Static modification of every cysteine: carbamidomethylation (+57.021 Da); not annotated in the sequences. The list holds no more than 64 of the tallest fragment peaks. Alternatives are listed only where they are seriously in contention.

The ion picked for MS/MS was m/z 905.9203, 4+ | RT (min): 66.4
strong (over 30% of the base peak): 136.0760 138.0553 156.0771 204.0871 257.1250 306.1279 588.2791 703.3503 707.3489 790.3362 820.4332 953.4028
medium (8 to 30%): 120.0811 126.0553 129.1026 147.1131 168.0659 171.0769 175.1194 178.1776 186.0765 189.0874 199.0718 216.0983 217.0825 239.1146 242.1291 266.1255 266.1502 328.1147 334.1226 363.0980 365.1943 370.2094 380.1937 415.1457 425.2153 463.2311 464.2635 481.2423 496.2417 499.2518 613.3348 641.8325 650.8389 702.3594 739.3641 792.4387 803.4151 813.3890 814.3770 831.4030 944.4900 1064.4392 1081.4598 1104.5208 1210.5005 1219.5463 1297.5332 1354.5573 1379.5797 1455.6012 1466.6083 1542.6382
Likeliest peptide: HQVVQDLPPANTFVGTGDTTSTGSEQYSDYSYR
P(correct): 99%
PTMs: none; Order taken from the database: H1-Q2, Q5-D6, P8-T12, F13-T20, S28-D29, S31-Y32
Peaks accounted for:
mz,ion
120.0811,imm(F)
136.0760,imm(Y)
171.0769,internal TS-H2O
175.1194,y1+
189.0874,internal TS
199.0718,internal DT-H2O
216.0983,internal NT
217.0825,internal DT
266.1255,b2+
266.1502,internal PPA
365.1943,b3+
380.1937,internal PPAN
425.2153,y3+
464.2635,b4+
481.2423,internal PPANT
588.2791,y4+
641.8325,b12-H2O++
650.8389,b12++
707.3489,b6+
790.3362,y6+
792.4387,a7+
820.4332,b7+
953.4028,y7+
1064.4392,y8-NH3+
1081.4598,y8+
1210.5005,y9+
1297.5332,y10+
1354.5573,y11+
1455.6012,y12+
1542.6382,y13+

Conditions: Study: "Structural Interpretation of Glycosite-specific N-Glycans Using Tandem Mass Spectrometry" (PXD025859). Recorded for this sample: organism: Mus musculus; material: brain; treatment: hexosaminidase. Digestion enzyme: trypsin. The measurements used Orbitrap Fusion Lumos as the mass spectrometer and HCD for fragmentation.